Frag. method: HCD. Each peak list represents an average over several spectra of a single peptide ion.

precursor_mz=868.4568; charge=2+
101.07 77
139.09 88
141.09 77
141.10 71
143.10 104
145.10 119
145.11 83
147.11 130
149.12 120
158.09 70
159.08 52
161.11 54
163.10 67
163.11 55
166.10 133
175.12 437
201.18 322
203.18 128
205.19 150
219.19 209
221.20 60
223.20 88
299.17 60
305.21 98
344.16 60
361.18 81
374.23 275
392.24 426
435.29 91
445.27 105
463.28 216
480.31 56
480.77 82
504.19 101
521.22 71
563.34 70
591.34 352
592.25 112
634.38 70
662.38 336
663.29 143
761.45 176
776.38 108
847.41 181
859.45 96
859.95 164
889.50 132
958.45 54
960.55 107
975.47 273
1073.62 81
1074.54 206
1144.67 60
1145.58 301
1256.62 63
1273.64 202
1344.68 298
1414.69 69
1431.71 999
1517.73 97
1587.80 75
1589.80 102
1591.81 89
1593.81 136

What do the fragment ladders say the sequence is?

Neutral precursor mass: 1734.899 Da, from m/z 868.4568 at charge 2+.

y series, C-terminal end first, starting from the mass of water plus a proton (19.018):
y1 175.12: +156.10 = R
y? 361.18: +186.06 = a gap that fits W, or A + D, or E + G (order open)
y? 521.22: +160.04 = a gap that fits C + G (order open)
y? 592.25: +71.03 = A
y? 663.29: +71.04 = A
y? 776.38: +113.09 = L/I
y? 847.41: +71.03 = A
y? 975.47: +128.06 = Q
y? 1074.54: +99.07 = V
y? 1145.58: +71.04 = A
y? 1273.64: +128.06 = Q
y? 1344.68: +71.04 = A
From the last y ion to the intact peptide (MH+): 391.23 = S with the terminal +304.21

b ladder (N-terminus first), start = proton (1.007):
b1 392.24: +391.23 = S with the terminal +304.21
b2 463.28: +71.04 = A
b3 591.34: +128.06 = Q
b4 662.38: +71.04 = A
b5 761.45: +99.07 = V
b6 889.50: +128.05 = Q
b7 960.55: +71.05 = A
b8 1073.62: +113.07 = L/I
b9 1144.67: +71.05 = A

Partial sequence: (+304.21)-SAQAVQALAA<gap 160.04><gap 186.06>R. Any L could be I.

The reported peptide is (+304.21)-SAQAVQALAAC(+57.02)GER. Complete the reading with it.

160.04: C(+57.02), 160.031 by calculation
186.06: GE, 186.064 by calculation
The peptide's calculated mass is 1734.899 Da.

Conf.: firm, 99%
Annotated peaks: 175.12 (y1); 361.18 (y3); 521.22 (y4); 592.25 (y5); 663.29 (y6); 776.38 (y7); 847.41 (y8); 975.47 (y9); 1074.54 (y10); 1145.58 (y11); 1273.64 (y12); 1344.68 (y13); 392.24 (b1); 463.28 (b2); 591.34 (b3); 662.38 (b4); 761.45 (b5); 889.50 (b6); 960.55 (b7); 1073.62 (b8); 1144.67 (b9); 158.09 (y1-NH3); 344.16 (y3-NH3); 504.19 (y4-NH3); 958.45 (y9-NH3); 1256.62 (y12-NH3); 445.27 (b2-H2O); 435.29 (a2); 563.34 (a3); 634.38 (a4); 859.45 (precursor-H2O(2+)); 859.95 (precursor-NH3(2+)); 299.17 (internal QAV); 101.07 (Imm-Q); 305.21 (intact tag)